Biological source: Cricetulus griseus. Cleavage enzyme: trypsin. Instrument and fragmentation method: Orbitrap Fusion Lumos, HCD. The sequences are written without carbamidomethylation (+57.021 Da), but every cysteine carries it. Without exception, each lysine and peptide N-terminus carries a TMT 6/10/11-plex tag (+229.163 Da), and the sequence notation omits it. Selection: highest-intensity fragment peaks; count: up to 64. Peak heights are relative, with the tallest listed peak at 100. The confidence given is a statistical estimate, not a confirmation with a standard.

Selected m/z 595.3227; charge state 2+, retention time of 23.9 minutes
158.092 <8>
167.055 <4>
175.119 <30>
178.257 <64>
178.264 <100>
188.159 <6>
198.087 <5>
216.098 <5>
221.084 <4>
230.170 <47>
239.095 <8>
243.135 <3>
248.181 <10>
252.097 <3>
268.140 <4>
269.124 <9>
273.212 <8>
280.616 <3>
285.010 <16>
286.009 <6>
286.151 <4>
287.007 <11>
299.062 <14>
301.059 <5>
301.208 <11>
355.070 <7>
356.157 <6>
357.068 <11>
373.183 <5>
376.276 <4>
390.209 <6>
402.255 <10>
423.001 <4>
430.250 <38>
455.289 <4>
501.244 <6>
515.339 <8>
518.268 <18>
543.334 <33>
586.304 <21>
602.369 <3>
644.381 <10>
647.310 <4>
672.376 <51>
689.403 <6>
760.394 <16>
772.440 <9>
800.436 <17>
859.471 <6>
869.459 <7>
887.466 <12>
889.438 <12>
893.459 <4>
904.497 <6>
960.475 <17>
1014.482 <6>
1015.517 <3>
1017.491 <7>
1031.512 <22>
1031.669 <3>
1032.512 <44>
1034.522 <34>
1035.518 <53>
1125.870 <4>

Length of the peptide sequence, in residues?
It contains 8 residues.

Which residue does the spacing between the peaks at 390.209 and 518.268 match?
The peaks are 128.059 apart, matching glutamine (Q) with residue mass 128.059.

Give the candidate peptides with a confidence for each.
AEIEQSQR
Reliability: near certain
Other contenders: nothing close

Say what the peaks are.
y1 at 175.119, y3 at 390.209, y4 at 518.268, y5 at 647.310, y6 at 760.394, y7 at 889.438, b1 at 301.208, b2 at 430.250, b3 at 543.334, b4 at 672.376, b5 at 800.436, b6 at 887.466, b7 at 1015.517, y1-NH3 at 158.092, y2-NH3 at 286.151, y3-NH3 at 373.183, y4-NH3 at 501.244, b6-H2O at 869.459, a1 at 273.212, a2 at 402.255, a3 at 515.339, a4 at 644.381, a5 at 772.440, a6 at 859.471, intact tag at 230.170

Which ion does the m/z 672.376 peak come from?
m/z 672.376: b4, the first 4 residues (AEIE), charge 1+.